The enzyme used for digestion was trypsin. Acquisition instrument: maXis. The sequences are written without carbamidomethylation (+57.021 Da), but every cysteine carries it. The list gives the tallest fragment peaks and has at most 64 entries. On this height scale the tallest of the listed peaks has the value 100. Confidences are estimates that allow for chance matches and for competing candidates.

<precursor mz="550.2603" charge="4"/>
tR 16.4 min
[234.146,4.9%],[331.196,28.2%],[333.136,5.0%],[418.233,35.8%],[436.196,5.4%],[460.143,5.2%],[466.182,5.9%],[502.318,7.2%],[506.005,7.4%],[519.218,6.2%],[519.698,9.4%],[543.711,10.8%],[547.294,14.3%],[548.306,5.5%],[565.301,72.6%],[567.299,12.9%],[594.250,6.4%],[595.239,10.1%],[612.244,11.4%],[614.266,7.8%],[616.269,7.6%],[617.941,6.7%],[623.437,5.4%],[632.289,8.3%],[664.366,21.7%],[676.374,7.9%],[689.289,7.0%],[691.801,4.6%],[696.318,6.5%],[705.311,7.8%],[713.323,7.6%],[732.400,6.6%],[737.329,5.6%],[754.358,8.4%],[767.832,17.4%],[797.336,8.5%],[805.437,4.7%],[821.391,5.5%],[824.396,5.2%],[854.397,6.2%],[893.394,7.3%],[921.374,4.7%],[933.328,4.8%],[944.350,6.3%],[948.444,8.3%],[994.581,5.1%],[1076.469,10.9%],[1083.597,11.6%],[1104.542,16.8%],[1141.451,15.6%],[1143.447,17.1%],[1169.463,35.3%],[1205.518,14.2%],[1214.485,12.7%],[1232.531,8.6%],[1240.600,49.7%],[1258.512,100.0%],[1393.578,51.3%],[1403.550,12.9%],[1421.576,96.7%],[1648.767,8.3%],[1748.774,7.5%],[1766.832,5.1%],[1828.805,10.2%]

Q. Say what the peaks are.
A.
mz,ion
234.146,y2
331.196,y3
418.233,y4
466.182,b8-H2O²⁺
543.711,b9²⁺
547.294,y5-H2O
565.301,y5
594.250,b10²⁺
664.366,y6
767.832,b13²⁺
1169.463,b10-H2O
1258.512,b11
1393.578,a12
1403.550,b12-H2O
1421.576,b12

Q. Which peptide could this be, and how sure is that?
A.
* SEEHEEAHHTAYLVFSPSK, probability 0.99

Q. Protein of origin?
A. Alpha-2-macroglobulin (A2M, P01023), residues 438 to 456.